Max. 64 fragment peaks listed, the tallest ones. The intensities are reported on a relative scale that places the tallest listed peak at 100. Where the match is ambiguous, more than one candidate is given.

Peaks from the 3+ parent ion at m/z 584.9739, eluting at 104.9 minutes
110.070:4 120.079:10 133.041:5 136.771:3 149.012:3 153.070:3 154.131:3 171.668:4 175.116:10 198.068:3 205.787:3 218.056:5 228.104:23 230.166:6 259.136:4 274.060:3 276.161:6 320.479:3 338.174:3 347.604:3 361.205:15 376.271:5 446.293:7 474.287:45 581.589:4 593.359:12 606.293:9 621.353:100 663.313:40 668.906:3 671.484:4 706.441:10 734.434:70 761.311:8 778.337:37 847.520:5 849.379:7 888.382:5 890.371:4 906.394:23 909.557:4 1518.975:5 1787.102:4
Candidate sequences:
1) [TMT6plex]-MLFLLGADGGC[Carbamidomethyl]ITR (prob. 0.99)
Mods: a TMT 6/10/11-plex tag on the N-terminus and carbamidomethylation on C11 | Chemical formula: C74[13C]4H130N19[15N]O21S2 | Monoisotopic mass: 1751.9265 Da | Precursor error: -15.2 ppm | Matched intensity: 82% | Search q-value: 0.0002 | Observed mass: 1751.900 Da
Annotation:
- imm. F, 120.079
- imm. C(cam), 133.041
- y1, 175.116
- int. GC[Carbamidomethyl], 218.056
- tag ion, 230.166
- y2-NH3, 259.136
- y2, 276.161
- b1, 361.205
- a2, 446.293
- b2, 474.287
- a3, 593.359
- y5, 606.293
- b3, 621.353
- y6, 663.313
- a4, 706.441
- b4, 734.434
- y7-NH3, 761.311
- y7, 778.337
- b5, 847.520
- y8, 849.379
- y9-H2O, 888.382
- y9, 906.394

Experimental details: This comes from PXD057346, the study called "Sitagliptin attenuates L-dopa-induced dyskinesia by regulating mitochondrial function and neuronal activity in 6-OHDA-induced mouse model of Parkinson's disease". The sample originates from Mus musculus. The sample: run type: fraction series; material: striatum; mixed conditions: vehicle + L-dopa and sitagliptin + L-dopa; fraction: fraction 09. Protease used: trypsin. Instrument and fragmentation method: Orbitrap Exploris 240, HCD.